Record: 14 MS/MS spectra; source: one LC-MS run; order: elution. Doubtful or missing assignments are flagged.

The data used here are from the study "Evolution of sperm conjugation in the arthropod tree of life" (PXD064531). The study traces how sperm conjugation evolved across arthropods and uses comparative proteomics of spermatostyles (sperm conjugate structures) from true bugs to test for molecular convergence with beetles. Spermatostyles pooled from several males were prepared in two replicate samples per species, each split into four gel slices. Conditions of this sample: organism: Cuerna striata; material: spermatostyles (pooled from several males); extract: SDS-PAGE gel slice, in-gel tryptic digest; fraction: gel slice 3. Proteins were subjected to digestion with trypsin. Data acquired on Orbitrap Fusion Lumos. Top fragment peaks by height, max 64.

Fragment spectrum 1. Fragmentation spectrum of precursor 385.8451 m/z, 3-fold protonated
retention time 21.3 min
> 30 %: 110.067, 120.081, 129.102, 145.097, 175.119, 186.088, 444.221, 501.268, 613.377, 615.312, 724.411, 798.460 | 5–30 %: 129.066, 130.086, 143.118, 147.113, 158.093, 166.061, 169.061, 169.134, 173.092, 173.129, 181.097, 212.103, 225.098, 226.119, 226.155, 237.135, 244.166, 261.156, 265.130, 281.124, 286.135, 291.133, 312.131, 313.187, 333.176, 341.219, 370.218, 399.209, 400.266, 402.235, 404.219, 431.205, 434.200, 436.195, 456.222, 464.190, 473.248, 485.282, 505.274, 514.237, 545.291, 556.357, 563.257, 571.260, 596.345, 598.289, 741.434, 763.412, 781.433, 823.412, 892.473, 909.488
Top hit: unidentified

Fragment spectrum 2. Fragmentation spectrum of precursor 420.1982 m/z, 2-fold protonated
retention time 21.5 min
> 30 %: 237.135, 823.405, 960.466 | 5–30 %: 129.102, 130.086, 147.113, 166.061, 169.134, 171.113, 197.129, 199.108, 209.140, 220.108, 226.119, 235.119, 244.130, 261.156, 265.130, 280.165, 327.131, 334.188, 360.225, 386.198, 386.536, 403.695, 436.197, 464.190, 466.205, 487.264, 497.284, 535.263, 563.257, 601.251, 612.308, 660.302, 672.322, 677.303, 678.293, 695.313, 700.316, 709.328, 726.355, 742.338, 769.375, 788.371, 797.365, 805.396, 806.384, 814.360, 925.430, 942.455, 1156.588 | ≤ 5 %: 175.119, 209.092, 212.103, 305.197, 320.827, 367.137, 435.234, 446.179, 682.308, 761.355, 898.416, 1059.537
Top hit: no reliable match
Seems to contain ions of: TPVHPNDHVNK, charge 3, m/z 419.88; its peaks: y1 147.113, b2 199.108, y2 261.156, y3 360.225, b4 435.234, y4 497.284, y5 612.308, y6 726.355, b7 761.355, y7 823.405, b8 898.416, y8 960.466, y9 1059.537, y10 1156.588

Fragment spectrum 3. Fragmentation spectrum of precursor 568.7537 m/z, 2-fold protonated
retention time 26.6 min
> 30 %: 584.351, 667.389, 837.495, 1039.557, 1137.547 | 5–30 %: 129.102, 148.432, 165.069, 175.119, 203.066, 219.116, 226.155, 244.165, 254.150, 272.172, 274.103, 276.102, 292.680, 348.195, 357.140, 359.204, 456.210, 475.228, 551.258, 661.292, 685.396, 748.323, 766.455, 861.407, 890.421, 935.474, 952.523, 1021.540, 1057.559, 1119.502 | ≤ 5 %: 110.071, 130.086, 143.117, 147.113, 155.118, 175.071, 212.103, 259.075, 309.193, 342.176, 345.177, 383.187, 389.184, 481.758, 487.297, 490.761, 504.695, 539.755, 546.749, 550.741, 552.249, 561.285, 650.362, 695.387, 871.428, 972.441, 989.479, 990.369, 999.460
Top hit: no reliable match

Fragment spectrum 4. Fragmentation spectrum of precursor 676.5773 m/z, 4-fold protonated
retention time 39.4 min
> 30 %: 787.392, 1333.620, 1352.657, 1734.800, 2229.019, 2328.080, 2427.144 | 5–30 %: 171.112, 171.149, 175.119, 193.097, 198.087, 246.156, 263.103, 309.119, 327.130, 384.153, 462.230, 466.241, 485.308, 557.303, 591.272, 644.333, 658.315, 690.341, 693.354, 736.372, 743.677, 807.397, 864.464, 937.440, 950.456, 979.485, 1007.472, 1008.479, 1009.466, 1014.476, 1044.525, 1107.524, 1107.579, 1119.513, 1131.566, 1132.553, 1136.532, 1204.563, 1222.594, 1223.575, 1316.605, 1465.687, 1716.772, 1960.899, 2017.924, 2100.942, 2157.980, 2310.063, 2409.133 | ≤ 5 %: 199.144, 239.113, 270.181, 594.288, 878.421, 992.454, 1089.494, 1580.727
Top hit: no confident match

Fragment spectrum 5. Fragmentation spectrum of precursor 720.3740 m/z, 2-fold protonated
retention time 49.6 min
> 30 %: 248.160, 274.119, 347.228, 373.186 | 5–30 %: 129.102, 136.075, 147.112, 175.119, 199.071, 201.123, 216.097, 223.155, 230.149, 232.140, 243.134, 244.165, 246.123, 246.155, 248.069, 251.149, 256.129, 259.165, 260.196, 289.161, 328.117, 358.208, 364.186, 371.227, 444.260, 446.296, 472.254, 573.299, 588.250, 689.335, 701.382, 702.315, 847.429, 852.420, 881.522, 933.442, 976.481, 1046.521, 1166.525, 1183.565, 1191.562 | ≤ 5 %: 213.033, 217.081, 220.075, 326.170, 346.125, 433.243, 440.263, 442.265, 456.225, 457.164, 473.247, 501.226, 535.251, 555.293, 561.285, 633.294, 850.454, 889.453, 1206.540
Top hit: KQHLEIWTDNR (prob. 80%)
Interpreted peaks:
175.119 → y1
289.161 → y2
933.442 → y7
1046.521 → y8

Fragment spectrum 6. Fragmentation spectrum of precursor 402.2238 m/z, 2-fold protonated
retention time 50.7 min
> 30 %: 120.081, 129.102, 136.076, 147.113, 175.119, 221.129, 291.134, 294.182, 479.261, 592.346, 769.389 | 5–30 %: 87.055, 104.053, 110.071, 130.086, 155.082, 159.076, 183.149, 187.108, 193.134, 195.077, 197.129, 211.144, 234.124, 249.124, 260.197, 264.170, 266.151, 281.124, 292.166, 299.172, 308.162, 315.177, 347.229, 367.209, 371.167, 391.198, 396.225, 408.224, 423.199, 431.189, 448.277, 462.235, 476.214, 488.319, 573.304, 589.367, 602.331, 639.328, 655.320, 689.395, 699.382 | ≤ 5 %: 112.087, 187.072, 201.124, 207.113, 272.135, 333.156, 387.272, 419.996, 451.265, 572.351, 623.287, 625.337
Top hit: NPLANFK (prob. 99%)
Molecular formula: C37H58N10O10; Mass error: -0.9 ppm; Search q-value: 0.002; Protein match: Peptidase S1 domain-containing protein (g.23598, A0A1B6G9F8); Residues the ladder does not order: none
Interpreted peaks:
147.113 → y1
294.182 → y2
408.224 → y3
479.261 → y4
592.346 → y5
689.395 → y6
396.225 → b4
129.102 → y1-18
130.086 → y1-17
391.198 → y3-17
462.235 → y4-17
195.077 → b2-17
308.162 → b3-17
639.328 → b6-18
87.055 → a1
299.172 → int(LAN)
333.156 → int(ANF)
120.081 → F immonium

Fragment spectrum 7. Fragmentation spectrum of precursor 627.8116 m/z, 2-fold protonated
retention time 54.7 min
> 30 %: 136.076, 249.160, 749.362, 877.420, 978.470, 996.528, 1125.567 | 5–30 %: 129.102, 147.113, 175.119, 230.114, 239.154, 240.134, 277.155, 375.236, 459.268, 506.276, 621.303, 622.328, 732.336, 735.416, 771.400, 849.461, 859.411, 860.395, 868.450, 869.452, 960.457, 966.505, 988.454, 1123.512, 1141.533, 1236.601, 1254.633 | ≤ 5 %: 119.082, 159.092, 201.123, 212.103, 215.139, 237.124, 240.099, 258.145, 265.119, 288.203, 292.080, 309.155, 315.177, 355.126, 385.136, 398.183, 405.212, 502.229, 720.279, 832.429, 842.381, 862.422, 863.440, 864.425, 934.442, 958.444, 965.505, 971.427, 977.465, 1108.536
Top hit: no confident match

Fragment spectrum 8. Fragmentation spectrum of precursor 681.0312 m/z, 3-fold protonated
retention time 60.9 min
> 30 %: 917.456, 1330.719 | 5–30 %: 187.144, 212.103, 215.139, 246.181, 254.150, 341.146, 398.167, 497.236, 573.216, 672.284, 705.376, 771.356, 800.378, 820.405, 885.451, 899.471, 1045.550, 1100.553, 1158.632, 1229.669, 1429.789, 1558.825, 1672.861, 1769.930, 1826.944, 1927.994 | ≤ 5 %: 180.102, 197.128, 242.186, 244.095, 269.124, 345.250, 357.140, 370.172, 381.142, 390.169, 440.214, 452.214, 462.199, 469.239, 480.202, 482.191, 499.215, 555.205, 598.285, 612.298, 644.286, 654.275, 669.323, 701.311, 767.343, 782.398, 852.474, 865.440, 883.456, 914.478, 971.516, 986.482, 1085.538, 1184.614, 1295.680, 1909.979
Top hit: unassigned

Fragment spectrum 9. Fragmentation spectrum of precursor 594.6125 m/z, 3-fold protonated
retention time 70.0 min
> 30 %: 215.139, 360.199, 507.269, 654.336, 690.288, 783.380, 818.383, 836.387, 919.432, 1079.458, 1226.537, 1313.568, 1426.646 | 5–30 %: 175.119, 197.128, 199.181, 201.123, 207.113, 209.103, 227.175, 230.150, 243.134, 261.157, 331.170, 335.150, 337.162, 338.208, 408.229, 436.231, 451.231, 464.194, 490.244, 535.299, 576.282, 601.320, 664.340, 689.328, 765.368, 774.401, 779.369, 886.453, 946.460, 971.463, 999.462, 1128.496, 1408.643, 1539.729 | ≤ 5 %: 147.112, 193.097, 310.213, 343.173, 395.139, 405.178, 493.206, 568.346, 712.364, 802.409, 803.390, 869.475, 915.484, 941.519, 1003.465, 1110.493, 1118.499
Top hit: AHQVVEDGYEFFANR (prob. 50%) or AHQVVEDGYEFFGQR (prob. 40%)
Interpreted peaks (first sequence):
175.119 → y1
360.199 → y3
507.269 → y4
654.336 → y5
783.380 → y6
1003.465 → y8
1118.499 → y9
209.103 → b2
337.162 → b3
436.231 → b4
535.299 → b5
664.340 → b6
779.369 → b7
836.387 → b8
999.462 → b9
1128.496 → b10
343.173 → y3-17
490.244 → y4-17
765.368 → y6-18
818.383 → b8-18
1110.493 → b10-18
971.463 → a9
Probable second peptide in the scan: EIILSFC(cam)TKPEEC(cam)R, charge 3, m/z 594.62; its peaks: b2 243.134, y2 335.150, y3 464.194, y5 690.288, y7 919.432, y8 1079.458, y9 1226.537, y10 1313.568, y11 1426.646, y12 1539.729

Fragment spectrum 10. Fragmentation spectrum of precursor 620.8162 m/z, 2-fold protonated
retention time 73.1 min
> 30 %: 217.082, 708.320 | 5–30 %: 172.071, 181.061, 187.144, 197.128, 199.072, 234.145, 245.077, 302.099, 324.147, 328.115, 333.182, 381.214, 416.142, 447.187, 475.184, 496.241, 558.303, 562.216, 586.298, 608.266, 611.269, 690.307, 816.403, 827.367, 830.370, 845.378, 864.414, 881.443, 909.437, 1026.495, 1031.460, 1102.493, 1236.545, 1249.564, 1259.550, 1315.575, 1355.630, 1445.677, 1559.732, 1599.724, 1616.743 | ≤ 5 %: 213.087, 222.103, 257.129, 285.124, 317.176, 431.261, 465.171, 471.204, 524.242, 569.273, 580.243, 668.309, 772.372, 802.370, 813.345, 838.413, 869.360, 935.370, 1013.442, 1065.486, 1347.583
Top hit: TISTGIFDC(cam)VK (prob. 70%)
Interpreted peaks:
668.309 → y5
838.413 → y7
1026.495 → y9
197.128 → b2-18
187.144 → a2

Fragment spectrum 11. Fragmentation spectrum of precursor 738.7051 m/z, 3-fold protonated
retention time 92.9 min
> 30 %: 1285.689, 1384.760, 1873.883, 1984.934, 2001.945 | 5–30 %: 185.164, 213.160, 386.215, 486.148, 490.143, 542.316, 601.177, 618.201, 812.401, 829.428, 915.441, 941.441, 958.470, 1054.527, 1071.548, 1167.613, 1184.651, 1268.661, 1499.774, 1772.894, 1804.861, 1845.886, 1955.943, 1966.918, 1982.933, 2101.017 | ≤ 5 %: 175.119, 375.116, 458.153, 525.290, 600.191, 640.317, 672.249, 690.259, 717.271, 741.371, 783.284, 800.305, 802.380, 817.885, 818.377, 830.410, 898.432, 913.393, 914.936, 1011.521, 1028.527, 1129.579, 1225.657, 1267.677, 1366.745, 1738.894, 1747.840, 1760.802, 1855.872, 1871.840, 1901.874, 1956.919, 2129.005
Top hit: no peptide assigned

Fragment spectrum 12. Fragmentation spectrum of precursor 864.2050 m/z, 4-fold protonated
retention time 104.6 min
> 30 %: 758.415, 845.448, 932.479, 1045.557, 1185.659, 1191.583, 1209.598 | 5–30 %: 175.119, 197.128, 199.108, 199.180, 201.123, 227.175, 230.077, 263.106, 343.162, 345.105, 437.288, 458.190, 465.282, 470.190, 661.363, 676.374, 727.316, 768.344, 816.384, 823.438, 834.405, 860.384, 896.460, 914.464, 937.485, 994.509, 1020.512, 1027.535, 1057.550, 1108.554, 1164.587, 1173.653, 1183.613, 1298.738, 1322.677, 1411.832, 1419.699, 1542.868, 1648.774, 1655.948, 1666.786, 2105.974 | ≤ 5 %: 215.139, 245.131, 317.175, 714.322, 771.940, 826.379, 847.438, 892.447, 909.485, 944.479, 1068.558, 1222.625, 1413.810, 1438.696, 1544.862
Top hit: no confident match

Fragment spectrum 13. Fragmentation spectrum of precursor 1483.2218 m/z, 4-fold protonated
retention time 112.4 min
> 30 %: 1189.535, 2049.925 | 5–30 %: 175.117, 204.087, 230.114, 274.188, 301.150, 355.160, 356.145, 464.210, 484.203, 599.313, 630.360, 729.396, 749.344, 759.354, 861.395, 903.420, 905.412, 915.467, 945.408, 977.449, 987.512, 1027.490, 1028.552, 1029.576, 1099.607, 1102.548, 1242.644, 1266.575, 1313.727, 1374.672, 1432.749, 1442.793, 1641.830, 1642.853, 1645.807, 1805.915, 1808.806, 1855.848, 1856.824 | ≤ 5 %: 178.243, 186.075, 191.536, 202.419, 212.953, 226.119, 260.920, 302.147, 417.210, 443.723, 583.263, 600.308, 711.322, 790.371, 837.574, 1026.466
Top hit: not identified

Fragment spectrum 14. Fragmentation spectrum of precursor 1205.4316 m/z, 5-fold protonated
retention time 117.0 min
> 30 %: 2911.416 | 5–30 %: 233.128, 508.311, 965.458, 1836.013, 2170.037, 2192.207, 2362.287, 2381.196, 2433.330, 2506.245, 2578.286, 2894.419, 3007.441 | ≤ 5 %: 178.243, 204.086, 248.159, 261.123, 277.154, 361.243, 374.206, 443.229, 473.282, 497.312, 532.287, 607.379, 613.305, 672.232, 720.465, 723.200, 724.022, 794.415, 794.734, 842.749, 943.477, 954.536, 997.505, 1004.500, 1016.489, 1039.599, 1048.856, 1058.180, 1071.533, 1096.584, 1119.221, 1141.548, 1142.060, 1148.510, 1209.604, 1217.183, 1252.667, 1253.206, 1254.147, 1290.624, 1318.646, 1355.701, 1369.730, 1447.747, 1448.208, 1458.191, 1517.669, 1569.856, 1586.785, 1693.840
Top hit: no confident match